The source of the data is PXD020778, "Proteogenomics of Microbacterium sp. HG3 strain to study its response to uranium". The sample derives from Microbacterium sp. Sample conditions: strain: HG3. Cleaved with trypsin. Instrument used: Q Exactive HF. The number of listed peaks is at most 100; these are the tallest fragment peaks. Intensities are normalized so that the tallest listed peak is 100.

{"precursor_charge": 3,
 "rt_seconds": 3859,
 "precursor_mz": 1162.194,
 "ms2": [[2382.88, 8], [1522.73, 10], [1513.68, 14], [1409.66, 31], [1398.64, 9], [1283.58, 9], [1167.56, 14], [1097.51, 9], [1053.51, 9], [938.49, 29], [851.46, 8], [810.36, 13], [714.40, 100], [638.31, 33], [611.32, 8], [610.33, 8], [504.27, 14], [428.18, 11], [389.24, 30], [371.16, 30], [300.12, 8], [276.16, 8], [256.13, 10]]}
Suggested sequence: APSDGPIGDSSLSVDDGTGSM(ox)LNQNDSHPLDLEK [99%]
Elemental formula: C142H226N40O60S
Calculated mass: 3483.5584 Da
Share of listed intensity explained: 88%
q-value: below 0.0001
Precursor neutral mass: 3483.560 Da
Order taken from the database: A1-S3, P6-I7, G8-D9, S10-L12, S13-D15, G17-L22, N23-Q24, P29-L30, E33-K34
Fragment annotation:
256.13: b3
276.16: y2
371.16: b4
389.24: y3
428.18: b5
504.27: y4
638.31: b7
714.40: y6
810.36: b9
851.46: y7
938.49: y8
1053.51: y9
1097.51: b12
1167.56: y10
1398.64: b15
1409.66: y12
1513.68: b16